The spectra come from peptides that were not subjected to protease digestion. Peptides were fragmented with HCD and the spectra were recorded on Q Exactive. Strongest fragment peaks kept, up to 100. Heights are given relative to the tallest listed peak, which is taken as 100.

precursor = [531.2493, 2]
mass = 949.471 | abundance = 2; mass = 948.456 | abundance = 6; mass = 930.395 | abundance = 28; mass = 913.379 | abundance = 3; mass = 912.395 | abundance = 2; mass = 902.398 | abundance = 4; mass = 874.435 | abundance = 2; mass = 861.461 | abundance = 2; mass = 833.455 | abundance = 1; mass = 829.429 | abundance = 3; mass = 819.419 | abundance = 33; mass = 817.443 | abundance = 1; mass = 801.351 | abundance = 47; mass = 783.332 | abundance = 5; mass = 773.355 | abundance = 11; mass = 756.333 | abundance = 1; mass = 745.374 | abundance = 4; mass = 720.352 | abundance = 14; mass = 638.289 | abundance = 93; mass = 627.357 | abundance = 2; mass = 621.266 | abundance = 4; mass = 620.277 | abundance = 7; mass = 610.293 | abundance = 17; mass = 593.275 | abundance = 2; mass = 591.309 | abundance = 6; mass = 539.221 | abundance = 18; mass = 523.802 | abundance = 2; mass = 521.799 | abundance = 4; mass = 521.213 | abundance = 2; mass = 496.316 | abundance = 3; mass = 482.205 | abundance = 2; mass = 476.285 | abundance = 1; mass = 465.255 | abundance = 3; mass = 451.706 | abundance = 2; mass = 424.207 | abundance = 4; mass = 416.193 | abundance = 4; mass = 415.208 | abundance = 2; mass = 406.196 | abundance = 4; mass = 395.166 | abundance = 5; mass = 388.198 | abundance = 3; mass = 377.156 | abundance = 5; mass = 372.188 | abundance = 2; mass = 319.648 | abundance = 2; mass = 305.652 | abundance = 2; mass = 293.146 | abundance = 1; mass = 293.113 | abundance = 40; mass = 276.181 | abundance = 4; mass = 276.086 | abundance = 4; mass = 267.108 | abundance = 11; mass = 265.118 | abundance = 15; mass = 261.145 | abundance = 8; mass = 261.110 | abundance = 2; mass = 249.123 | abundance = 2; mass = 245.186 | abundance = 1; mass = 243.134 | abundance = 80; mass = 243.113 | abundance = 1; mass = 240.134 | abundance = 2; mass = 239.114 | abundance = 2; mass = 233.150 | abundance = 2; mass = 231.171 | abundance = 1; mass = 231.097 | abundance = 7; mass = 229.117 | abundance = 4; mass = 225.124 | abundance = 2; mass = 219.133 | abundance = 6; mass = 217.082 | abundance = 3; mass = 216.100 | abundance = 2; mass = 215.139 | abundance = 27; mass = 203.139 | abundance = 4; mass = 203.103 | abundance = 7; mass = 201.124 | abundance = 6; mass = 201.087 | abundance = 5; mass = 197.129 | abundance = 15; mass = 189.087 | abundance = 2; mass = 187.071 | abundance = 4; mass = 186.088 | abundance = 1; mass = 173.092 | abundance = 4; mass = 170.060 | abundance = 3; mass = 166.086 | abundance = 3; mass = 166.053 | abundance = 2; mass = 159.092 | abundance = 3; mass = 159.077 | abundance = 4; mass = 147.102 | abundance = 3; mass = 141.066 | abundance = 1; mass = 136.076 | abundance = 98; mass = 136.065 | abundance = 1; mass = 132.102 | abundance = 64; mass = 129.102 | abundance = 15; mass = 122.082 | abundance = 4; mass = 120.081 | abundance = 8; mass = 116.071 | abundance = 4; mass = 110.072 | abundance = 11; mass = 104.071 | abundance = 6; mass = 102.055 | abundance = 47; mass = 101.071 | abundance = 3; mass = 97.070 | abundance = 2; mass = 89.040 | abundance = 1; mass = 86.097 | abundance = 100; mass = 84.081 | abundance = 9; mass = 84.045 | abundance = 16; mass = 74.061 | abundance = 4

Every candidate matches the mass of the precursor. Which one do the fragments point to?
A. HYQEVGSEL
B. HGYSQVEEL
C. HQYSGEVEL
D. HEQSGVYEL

Candidate D, HEQSGVYEL. b and y ions matched in the spectrum: 4 for A, 4 for B, 4 for C and 10 for D.

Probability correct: 0.99
Fragment annotation:
- imm(L/I), 86.10
- imm(Y), 136.08
- b6, 638.29
- y2-H2O, 243.13
- y1, 132.10
- b7, 801.35
- imm(E), 102.06
- int(YE), 293.11
- b8, 930.40
- b5, 539.22
- a6, 610.29
- imm(E-H2O), 84.05
- int(YE-CO), 265.12
- b2, 267.11
- imm(H), 110.07
- a7, 773.36
- y2, 261.15
- b6-H2O, 620.28
- b3, 395.17
- b3-H2O, 377.16
- b6-NH3, 621.27
- y3-H2O, 406.20
- a8, 902.40
- y3, 424.21
- imm(Q), 101.07
- b5-H2O 2+, 261.11
- int(QS), 216.10
- b5-H2O, 521.21
- b6 2+, 319.65
- int(QSGV), 372.19
- a2, 239.11